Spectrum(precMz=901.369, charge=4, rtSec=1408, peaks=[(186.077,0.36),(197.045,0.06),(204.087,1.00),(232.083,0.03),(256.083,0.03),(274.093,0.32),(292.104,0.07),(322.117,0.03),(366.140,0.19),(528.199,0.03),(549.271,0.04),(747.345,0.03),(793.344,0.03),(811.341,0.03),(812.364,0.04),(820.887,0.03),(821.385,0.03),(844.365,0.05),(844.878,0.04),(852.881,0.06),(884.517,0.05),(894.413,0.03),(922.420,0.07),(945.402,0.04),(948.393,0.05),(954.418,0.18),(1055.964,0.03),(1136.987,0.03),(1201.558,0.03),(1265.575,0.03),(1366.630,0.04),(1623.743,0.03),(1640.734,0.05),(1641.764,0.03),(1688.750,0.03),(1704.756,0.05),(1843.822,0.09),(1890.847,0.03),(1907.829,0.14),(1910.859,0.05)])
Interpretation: SNHTGFLHM(ox)DC(cam)EIK plus an N-glycan near 1898 Da; its composition is open
Posterior probability: 90%
Alternatives: n/a
Observed mass: 3601.447 Da
Peak annotations:
y4 549.271
y6 +M(ox)D 811.341
y7 +H 948.393
y10 +GFL 1265.575
y11 +T 1366.630
b8 894.413
b3-NH3 322.117
ox HexNAc-H2O 186.077
ox HexNAc 204.087
ox NeuAc-H2O 274.093
ox NeuAc 292.104
ox HexHexNAc 366.140
ox Hex2HexNAc 528.199
Y0^2+ 852.881
Y1^2+ 954.418
Y2^2+ 1055.964
Y3^2+ 1136.987
Y0 1704.756
Y1 1907.829

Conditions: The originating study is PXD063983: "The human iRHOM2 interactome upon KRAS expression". Organism of origin: Homo sapiens. Sample conditions: material: cells (anti-HA immunoprecipitate); genotype: HA-iRhom2 wild type; treatment: KRAS G12V expression; medium: DMEM high glucose with 10% FBS; extract: anti-HA pull-down, on-bead tryptic digest. Proteins were subjected to digestion with trypsin. MS instrument: Q Exactive | fragmentation: HCD.